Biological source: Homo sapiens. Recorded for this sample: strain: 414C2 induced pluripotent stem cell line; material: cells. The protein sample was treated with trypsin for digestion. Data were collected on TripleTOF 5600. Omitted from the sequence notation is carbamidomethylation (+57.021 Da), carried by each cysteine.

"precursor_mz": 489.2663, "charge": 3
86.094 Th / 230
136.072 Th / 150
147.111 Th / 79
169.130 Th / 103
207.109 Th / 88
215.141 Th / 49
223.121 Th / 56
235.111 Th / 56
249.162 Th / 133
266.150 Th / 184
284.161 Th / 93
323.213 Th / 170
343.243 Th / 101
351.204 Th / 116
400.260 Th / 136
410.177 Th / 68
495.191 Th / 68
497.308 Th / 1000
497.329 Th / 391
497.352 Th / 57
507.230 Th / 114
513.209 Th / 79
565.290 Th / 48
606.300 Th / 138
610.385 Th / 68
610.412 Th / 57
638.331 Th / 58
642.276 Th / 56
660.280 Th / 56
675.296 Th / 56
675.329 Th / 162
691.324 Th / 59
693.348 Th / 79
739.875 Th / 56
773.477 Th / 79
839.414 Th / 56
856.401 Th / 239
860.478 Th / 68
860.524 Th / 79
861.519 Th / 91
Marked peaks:
- y5, 497.308
- b7, 856.401
- imm(L/I), 86.094
- b6-18, 675.329
- b5, 606.300
- y4, 400.260
- y5(2+), 249.162
- internal-PGPV, 351.204
- b4, 507.230
- y3, 343.243
- y1, 147.111
- y7, 773.477
- b3, 410.177
- y6, 610.385
- y8, 860.478
- a2, 235.111
Best hit: FDFPVSYLPGPVK
Confidence in the match: 0.99
Other candidates: n/a
Modified residues: none; Monoisotopic mass: 1464.7653 Da; Precursor error: +8.0 ppm; Backbone bonds with an ion: 9 of 12; Protein: Sphingomyelin phosphodiesterase 4 (SMPD4, Q9NXE4); Organism: Homo sapiens; Observed mass: 1464.777 Da; Order taken from the database: F1-F3, P11-V12